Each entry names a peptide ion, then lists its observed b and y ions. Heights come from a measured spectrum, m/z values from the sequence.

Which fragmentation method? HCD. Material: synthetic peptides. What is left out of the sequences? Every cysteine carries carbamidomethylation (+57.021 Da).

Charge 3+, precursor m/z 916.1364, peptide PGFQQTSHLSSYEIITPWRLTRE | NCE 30
155.081 | 33% "b2"
302.150 | 17% "b3"
430.208 | 33% "b4"
558.267 | 17% "b5"
642.875 | 50% "y10++"
731.833 | 33% "b13++"
875.960 | 67% "y14++"
932.502 | 33% "y15++"
1001.031 | 50% "y16++"
1044.547 | 67% "y17++"
1095.071 | 100% "y18++"
1159.100 | 83% "y19++"
1223.130 | 17% "y20++"

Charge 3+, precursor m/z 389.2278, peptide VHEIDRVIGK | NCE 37
147.113 | 58% "y1"
204.134 | 91% "y2"
237.135 | 100% "b2"
286.698 | 10% "y5++"
317.218 | 22% "y3"
366.177 | 19% "b3"
375.698 | 60% "b6++"
400.753 | 13% "y7++"
416.287 | 4% "y4"
465.274 | 9% "y8++"
533.804 | 6% "y9++"
572.388 | 27% "y5"
687.415 | 49% "y6"
750.389 | 16% "b6"
800.499 | 48% "y7"
929.541 | 34% "y8"

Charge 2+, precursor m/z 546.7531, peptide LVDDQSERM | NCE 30
213.160 | 22% "b2"
306.159 | 4% "y2"
328.187 | 4% "b3"
435.202 | 2% "y3"
443.214 | 2% "b4"
472.228 | 2% "b8++"
490.211 | 2% "y8++"
522.234 | 11% "y4"
650.293 | 12% "y5"
765.320 | 16% "y6"
880.346 | 100% "y7"
979.415 | 12% "y8"

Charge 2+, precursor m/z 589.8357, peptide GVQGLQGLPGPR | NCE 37
157.097 | 18% "b2"
175.119 | 5% "y1"
272.172 | 4% "y2"
285.156 | 9% "b3"
329.193 | 7% "y3"
342.177 | 14% "b4"
426.246 | 100% "y4"
455.261 | 4% "b5"
539.330 | 10% "y5"
596.352 | 81% "y6"
724.410 | 79% "y7"
837.494 | 24% "y8"
894.516 | 100% "y9"
1004.552 | 2% "b11"
1022.574 | 19% "y10"

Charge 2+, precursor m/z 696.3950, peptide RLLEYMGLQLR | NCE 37
175.119 | 100% "y1"
270.192 | 9% "b2"
288.203 | 11% "y2"
416.262 | 5% "y3"
512.319 | 23% "b4"
529.346 | 4% "y4"
586.367 | 13% "y5"
675.382 | 24% "b5"
717.408 | 16% "y6"
806.423 | 15% "b6"
863.444 | 57% "b7"
880.471 | 37% "y7"
976.528 | 33% "b8"
1009.514 | 22% "y8"
1104.587 | 40% "b9"
1122.598 | 37% "y9"
1217.671 | 10% "b10"
1235.682 | 41% "y10"

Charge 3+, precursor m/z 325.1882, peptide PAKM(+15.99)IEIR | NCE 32
169.097 | 11% "b2"
175.119 | 63% "y1"
222.617 | 2% "b4++"
288.203 | 100% "y2"
297.192 | 13% "b3"
400.223 | 8% "b7++"
403.234 | 6% "y6++"
417.246 | 59% "y3"
438.752 | 2% "y7++"
444.228 | 1% "b4"
530.330 | 40% "y4"
677.365 | 19% "y5"

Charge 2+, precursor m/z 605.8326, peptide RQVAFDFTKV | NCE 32
246.181 | 34% "y2"
285.167 | 2% "b2"
347.229 | 6% "y3"
384.235 | 4% "b3"
455.272 | 7% "b4"
483.246 | 4% "b8++"
494.297 | 5% "y4"
547.293 | 2% "b9++"
602.341 | 9% "b5"
717.368 | 100% "b6"
864.436 | 51% "b7"
926.498 | 1% "y8"
965.484 | 74% "b8"
1093.579 | 2% "b9"

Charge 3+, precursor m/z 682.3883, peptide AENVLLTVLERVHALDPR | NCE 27
175.119 | 2% "y1"
201.087 | 4% "b2"
272.172 | 100% "y2"
315.130 | 8% "b3"
414.198 | 8% "b4"
527.282 | 4% "b5"
603.341 | 2% "y10++"
640.366 | 2% "b6"
652.875 | 2% "y11++"
703.399 | 8% "y12++"
737.922 | 3% "b13++"
759.941 | 11% "y13++"
773.441 | 3% "b14++"
816.483 | 14% "y14++"
829.983 | 1% "b15++"
866.017 | 3% "y15++"
887.497 | 66% "b16++"
923.039 | 6% "y16++"

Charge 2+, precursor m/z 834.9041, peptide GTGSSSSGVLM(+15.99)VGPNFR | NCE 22
159.076 | 2% "b2"
175.119 | 9% "y1"
303.130 | 5% "b4"
322.187 | 8% "y2"
390.162 | 5% "b5"
477.194 | 5% "b6"
533.283 | 38% "y4"
564.226 | 5% "b7"
590.305 | 100% "y5"
596.811 | 1% "y11++"
621.247 | 2% "b8"
640.327 | 3% "y12++"
683.843 | 8% "y13++"
689.373 | 36% "y6"
720.316 | 15% "b9"
727.359 | 6% "y14++"
755.870 | 16% "y15++"
806.393 | 3% "y16++"
833.400 | 12% "b10"
836.408 | 40% "y7"
949.492 | 47% "y8"
980.435 | 9% "b11"
1048.561 | 8% "y9"
1079.504 | 23% "b12"
1105.582 | 23% "y10"
1136.525 | 10% "b13"
1192.614 | 17% "y11"
1279.646 | 12% "y12"
1347.621 | 2% "b15"
1366.678 | 5% "y13"
1494.689 | 3% "b16"

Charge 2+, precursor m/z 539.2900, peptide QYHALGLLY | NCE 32
182.081 | 85% "y1"
295.165 | 27% "y2"
335.669 | 2% "b6++"
392.211 | 2% "b7++"
429.188 | 13% "b3"
500.225 | 13% "b4"
613.309 | 13% "b5"
670.331 | 51% "b6"
783.415 | 100% "b7"
896.499 | 17% "b8"

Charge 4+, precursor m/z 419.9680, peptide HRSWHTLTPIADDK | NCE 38
147.113 | 63% "y1"
147.587 | 3% "b2++"
189.087 | 17% "y3++"
235.451 | 2% "b5+++"
262.140 | 100% "y2"
269.133 | 6% "b6+++"
294.167 | 10% "b2"
329.674 | 12% "y6++"
352.672 | 75% "b5++"
372.861 | 2% "b9+++"
377.167 | 28% "y3"
380.198 | 36% "y7++"
403.196 | 65% "b6++"
436.740 | 43% "y8++"
448.204 | 77% "y4"
459.738 | 16% "b7++"
487.264 | 3% "y9++"
510.262 | 10% "b8++"
561.288 | 30% "y5"
567.279 | 20% "b4"
658.341 | 21% "y6"
704.338 | 19% "b5"
708.363 | 4% "b12++"
805.385 | 3% "b6"

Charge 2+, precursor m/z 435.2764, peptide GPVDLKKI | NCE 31
132.102 | 16% "y1"
155.081 | 100% "b2"
254.150 | 12% "b3"
260.197 | 42% "y2"
369.177 | 15% "b4"
369.729 | 4% "b7++"
388.292 | 21% "y3"
406.766 | 35% "y7++"
482.261 | 11% "b5"
501.376 | 18% "y4"
610.356 | 5% "b6"
616.403 | 61% "y5"
715.471 | 47% "y6"
738.451 | 6% "b7"

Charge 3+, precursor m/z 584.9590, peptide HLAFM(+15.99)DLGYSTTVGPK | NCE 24
147.113 | 6% "y1"
244.166 | 4% "y2"
251.150 | 5% "b2"
301.187 | 9% "y3"
308.649 | 18% "b5++"
322.187 | 3% "b3"
345.195 | 3% "y7++"
366.163 | 37% "b6++"
400.255 | 2% "y4"
422.705 | 10% "b7++"
426.727 | 7% "y8++"
451.215 | 15% "b8++"
455.237 | 2% "y9++"
469.256 | 11% "b4"
501.303 | 6% "y5"
511.779 | 3% "y10++"
532.747 | 4% "b9++"
576.263 | 3% "b10++"
602.351 | 17% "y6"
616.291 | 7% "b5"
689.383 | 63% "y7"
731.318 | 100% "b6"
844.402 | 9% "b7"
852.446 | 26% "y8"
901.424 | 34% "b8"
909.468 | 100% "y9"
1064.487 | 3% "b9"
1137.579 | 2% "y11"